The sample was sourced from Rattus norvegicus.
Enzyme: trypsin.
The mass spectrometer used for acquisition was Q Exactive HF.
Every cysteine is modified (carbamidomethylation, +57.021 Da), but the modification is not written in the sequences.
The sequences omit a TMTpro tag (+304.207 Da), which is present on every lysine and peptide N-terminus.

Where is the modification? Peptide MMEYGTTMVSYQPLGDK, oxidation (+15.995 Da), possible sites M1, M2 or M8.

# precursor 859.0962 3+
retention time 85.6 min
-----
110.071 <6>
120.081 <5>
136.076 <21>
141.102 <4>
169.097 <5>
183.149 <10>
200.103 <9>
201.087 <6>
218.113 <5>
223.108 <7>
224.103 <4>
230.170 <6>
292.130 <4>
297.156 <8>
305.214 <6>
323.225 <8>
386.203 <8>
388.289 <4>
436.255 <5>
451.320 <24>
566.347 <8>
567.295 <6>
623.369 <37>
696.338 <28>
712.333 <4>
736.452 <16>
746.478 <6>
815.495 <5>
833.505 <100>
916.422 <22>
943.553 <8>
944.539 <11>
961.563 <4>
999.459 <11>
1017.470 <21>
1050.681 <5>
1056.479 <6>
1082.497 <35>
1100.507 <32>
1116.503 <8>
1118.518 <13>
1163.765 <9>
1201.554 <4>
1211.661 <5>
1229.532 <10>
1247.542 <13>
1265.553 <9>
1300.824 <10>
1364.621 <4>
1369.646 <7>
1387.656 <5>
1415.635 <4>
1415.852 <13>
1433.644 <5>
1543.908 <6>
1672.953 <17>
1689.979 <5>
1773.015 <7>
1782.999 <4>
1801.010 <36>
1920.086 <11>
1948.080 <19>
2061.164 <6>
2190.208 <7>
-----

It is M8, and not M2, that fits b3 at 696.338, b5 at 916.422 and b6 at 1017.470. Localization to M8 is in line with b3 at 696.338, b5 at 916.422 and b6 at 1017.470; localization to M1 is not. Assigned site M8: MMEYGTTM(+15.99)VSYQPLGDK.

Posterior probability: 99%
What each peak is: {"y5": 833.505, "y3": 623.369, "b7-H2O": 1100.507, "b3": 696.338, "y1": 451.320, "b5": 916.422, "b6": 1017.470, "immonium Y": 136.076, "y4": 736.452, "b8-H2O": 1247.542, "b7": 1118.518, "b6-H2O": 999.459, "y6-NH3": 944.539, "b8": 1265.553, "y6-H2O": 943.553, "y2": 566.347, "whole tag": 305.214, "b2": 567.295, "b10-CH4SO": 1387.656, "b1": 436.255, "b10-H2O": 1433.644, "y5-H2O": 815.495, "y8": 1211.661, "internal YQ": 292.130, "b8-CH4SO": 1201.554, "b9": 1364.621, "y6": 961.563}